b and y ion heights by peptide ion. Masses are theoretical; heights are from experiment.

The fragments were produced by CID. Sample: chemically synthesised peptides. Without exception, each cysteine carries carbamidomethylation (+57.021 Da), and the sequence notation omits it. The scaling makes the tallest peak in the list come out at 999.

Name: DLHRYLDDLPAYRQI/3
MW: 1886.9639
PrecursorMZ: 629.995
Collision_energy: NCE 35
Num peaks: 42
183.5922 2 b3++
229.1183 13 b2
260.1605 4 y2
261.6428 3 b4++
290.1661 1 y4++
325.6847 2 y5++
343.1745 14 b5++
366.1772 13 b3
374.2110 658 y6++
399.7165 31 b6++
416.2616 30 y3
430.7531 16 y7++
457.2299 98 b7++
488.2665 8 y8++
514.7434 890 b8++
522.2783 14 b4
545.7800 8 y9++
571.2855 999 b9++
579.3250 151 y4
602.3220 57 y10++
619.8118 50 b10++
650.3621 144 y5
655.3304 55 b11++
683.8537 10 y11++
685.3416 13 b5
736.8621 32 b12++
747.4148 879 y6
761.9042 22 y12++
798.4257 14 b6
814.9126 29 b13++
830.4337 82 y13++
860.4988 47 y7
878.9419 47 b14++
886.9758 5 y14++
913.4526 23 b7
975.5258 24 y8
1028.4796 63 b8
1090.5527 14 y9
1141.5636 260 b9
1203.6368 1 y10
1309.6536 1 b11
1366.7002 1 y11

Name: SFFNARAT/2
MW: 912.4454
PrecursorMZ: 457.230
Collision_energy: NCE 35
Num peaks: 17
191.1026 28 y2
235.1077 346 b2
266.6455 3 y5++
340.1797 213 y6++
347.2037 90 y3
362.1823 3 b6++
382.1761 121 b3
397.7008 44 b7++
413.7140 27 y7++
418.2408 107 y4
496.2191 41 b4
532.2838 292 y5
567.2562 80 b5
679.3522 999 y6
723.3573 78 b6
794.3944 81 b7
826.4206 2 y7

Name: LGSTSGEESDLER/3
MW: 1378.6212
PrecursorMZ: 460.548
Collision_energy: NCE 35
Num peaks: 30
152.5844 1 y2++
171.1128 50 b2
175.1190 129 y1
209.1264 105 y3++
258.1448 55 b3
266.6399 81 y4++
304.1616 307 y2
310.1559 257 y5++
359.1925 73 b4
374.6772 156 y6++
417.2456 575 y3
439.1985 392 y7++
446.2245 572 b5
503.2460 129 b6
511.2253 114 y9++
532.2725 350 y4
561.7491 999 y10++
605.2651 445 y11++
619.3046 446 y5
632.2886 85 b7
633.7759 145 y12++
748.3472 138 y6
761.3312 76 b8
848.3632 9 b9
877.3898 5 y7
934.4113 14 y8
963.3901 3 b10
1021.4432 5 y9
1076.4742 2 b11
1122.4910 3 y10

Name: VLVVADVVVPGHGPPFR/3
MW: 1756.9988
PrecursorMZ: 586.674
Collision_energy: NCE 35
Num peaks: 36
175.1190 2 y1
213.1598 87 b2
287.1608 1 y5++
312.2282 65 b3
322.1874 2 y2
355.6903 7 y6++
384.2010 10 y7++
411.2966 33 b4
419.2401 2 y3
432.7274 137 y8++
482.2616 202 y9++
482.3337 202 b5
516.2929 96 y4
531.7958 93 y10++
573.3143 12 y5
581.3300 2 y11++
597.3607 14 b6
621.8639 6 b13++
638.8435 167 y12++
670.3903 2 b14++
674.3621 207 y13++
696.4291 35 b7
710.3733 3 y6
723.8962 485 y14++
767.3947 10 y7
773.4304 999 y15++
792.4509 6 b16++
795.4974 49 b8
829.9725 39 y16++
864.4475 39 y8
894.5659 30 b9
963.5159 7 y9
991.6187 1 b10
1062.5844 3 y10
1161.6527 1 y11
1347.7168 1 y13

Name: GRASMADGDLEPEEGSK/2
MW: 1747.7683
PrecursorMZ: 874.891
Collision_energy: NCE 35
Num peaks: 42
285.1670 2 b3
291.1663 53 y3
372.1990 7 b4
420.2089 95 y4
431.1796 5 b9++
444.7191 1 y8++
487.7216 2 b10++
502.2326 1 y9++
503.2395 10 b5
549.2515 14 y5
552.2429 2 b11++
574.2766 36 b6
588.2568 2 y11++
600.7693 9 b12++
646.3043 725 y6
665.2906 6 b13++
689.2956 675 y13++
689.3035 675 b7
729.8119 11 b14++
732.8116 6 y14++
746.3250 24 b8
758.3226 10 b15++
768.3301 4 y15++
775.3469 59 y7
801.8387 21 b16++
846.3807 12 y16++
861.3519 401 b9
888.4309 250 y8
974.4360 112 b10
1003.4578 13 y9
1060.4794 489 y10
1103.4786 999 b11
1175.5062 44 y11
1200.5314 16 b12
1246.5433 34 y12
1329.5740 167 b13
1377.5839 10 y13
1458.6166 170 b14
1464.6158 13 y14
1515.6381 46 b15
1535.6530 22 y15
1602.6700 40 b16